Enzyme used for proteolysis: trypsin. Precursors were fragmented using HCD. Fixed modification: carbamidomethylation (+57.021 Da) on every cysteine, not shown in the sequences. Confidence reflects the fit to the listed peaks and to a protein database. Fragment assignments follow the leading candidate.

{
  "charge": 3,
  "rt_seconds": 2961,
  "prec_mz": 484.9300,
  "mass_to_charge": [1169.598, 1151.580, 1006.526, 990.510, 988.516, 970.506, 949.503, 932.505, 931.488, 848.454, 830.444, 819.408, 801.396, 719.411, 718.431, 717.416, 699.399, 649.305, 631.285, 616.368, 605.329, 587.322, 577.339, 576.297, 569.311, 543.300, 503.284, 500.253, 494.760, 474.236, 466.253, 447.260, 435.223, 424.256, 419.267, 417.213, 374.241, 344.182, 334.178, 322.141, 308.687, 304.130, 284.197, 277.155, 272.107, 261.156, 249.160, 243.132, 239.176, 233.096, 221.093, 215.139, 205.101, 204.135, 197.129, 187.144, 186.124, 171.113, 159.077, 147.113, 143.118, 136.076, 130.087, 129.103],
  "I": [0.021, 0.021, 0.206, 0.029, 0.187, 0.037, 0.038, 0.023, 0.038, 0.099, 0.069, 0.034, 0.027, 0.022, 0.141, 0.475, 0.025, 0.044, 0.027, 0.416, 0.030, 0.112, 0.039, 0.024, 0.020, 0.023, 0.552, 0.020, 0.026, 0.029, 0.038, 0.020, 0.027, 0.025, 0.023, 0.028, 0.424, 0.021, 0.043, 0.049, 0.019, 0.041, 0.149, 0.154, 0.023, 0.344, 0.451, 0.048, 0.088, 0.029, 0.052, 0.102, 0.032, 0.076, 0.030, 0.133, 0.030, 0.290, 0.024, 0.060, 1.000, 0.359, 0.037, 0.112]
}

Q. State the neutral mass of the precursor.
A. The value is 1451.768 Da, the product of (m/z − 1.00728) and 3.

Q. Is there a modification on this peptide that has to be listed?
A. Modifications to report: none.

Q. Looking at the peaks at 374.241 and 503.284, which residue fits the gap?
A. A difference of 129.043 is observed; it matches glutamate (E), residue mass 129.043.

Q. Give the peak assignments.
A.
m/z 129.103: y1-H2O
m/z 130.087: y1-NH3
m/z 136.076: imm. Y
m/z 143.118: a2
m/z 147.113: y1
m/z 159.077: int GT
m/z 171.113: b2
m/z 186.124: y2-H2O
m/z 187.144: int TL-CO
m/z 197.129: int TL-H2O
m/z 204.135: y2
m/z 205.101: int TM-CO
m/z 215.139: int TL
m/z 221.093: int YG
m/z 233.096: int TM
m/z 243.132: int LE
m/z 249.160: int LY-CO
m/z 261.156: y3
m/z 277.155: int LY
m/z 284.197: b3
m/z 304.130: int YGT-H2O
m/z 308.687: y6(2+)
m/z 322.141: int YGT
m/z 334.178: int LYG
m/z 344.182: int TLE
m/z 374.241: y4
m/z 419.267: a4
m/z 435.223: int LYGT
m/z 447.260: b4
m/z 466.253: y9-H2O(2+)
m/z 494.760: y10-H2O(2+)
m/z 503.284: y5
m/z 576.297: y11-H2O(2+)
m/z 577.339: a6
m/z 587.322: b6-H2O
m/z 605.329: b6
m/z 616.368: y6
m/z 699.399: y7-H2O
m/z 717.416: y7
m/z 819.408: b8-H2O
m/z 830.444: y8-H2O
m/z 848.454: y8
m/z 931.488: y9-H2O
m/z 949.503: y9
m/z 988.516: y10-H2O
m/z 1006.526: y10
m/z 1151.580: y11-H2O
m/z 1169.598: y11

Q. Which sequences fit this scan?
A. GILYGTMTLELGGK
Posterior probability: 0.99
Alternatives: none close

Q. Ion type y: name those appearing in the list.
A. y1, y2, y3, y4, y5, y6, y7, y8, y9, y10 and y11.